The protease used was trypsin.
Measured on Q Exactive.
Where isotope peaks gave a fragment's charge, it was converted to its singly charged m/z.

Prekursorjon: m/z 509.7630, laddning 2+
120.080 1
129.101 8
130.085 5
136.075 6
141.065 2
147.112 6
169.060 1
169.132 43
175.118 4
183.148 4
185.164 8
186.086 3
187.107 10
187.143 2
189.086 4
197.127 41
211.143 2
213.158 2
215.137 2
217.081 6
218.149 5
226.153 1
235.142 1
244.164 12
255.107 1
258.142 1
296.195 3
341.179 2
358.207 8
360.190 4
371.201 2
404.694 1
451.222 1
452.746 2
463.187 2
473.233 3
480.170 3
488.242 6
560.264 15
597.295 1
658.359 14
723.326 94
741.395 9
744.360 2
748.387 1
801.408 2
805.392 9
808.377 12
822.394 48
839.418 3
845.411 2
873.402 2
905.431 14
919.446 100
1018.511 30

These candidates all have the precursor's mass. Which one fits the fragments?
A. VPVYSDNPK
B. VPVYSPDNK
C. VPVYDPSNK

VPVYSDNPK (A). Ion matches (b and y): 10 for A, 8 for B and 7 for C.

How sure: 0.99
Marked peaks: y8 at 919.446; y6 at 723.326; y7 at 822.394; a2 at 169.132; b2 at 197.127; parent at 1018.511; y5 at 560.264; y2 at 244.164; y1-H2O at 129.101; y3 at 358.207; y1 at 147.112; imm Y at 136.075; y1-NH3 at 130.085; int PVY at 360.190; int YSDN at 480.170; y4 at 473.233; b3 at 296.195; y3-NH3 at 341.179; y8-H2O^2 at 451.222; y2-H2O at 226.153